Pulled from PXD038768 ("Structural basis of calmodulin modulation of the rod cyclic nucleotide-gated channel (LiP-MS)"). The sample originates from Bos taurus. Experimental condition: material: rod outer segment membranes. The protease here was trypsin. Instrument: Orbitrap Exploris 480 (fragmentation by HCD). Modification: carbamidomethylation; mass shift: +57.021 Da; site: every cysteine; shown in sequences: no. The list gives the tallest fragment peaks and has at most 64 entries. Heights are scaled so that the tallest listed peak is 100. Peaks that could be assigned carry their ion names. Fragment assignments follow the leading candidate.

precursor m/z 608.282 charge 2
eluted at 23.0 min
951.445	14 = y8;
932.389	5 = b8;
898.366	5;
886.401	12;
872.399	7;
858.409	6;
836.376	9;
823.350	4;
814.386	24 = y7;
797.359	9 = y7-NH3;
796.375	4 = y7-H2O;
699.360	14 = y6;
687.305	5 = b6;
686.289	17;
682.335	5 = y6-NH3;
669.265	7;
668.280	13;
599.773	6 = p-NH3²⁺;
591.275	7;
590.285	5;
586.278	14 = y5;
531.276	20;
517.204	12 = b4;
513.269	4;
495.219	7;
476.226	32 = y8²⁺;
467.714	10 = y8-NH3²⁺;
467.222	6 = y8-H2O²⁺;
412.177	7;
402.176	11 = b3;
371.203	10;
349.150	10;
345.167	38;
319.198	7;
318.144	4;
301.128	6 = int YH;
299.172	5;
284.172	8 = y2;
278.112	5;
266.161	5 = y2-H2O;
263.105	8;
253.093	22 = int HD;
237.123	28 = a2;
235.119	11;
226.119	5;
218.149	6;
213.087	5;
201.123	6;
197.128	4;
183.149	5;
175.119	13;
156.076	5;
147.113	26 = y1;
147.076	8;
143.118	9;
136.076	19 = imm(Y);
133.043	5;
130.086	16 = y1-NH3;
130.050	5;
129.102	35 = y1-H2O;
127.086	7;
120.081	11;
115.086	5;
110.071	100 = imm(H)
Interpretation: TYHDIGMNHK
Match confidence: confident
Mods: none
Elemental formula: C52H78N16O16S
Theoretical neutral mass: 1214.5502 Da
Matched intensity: 57%
Bond coverage: 7 of 9
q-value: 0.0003
Protein's organism: Bos taurus
Neutral mass: 1214.549 Da
Termini: one end was not made by the enzyme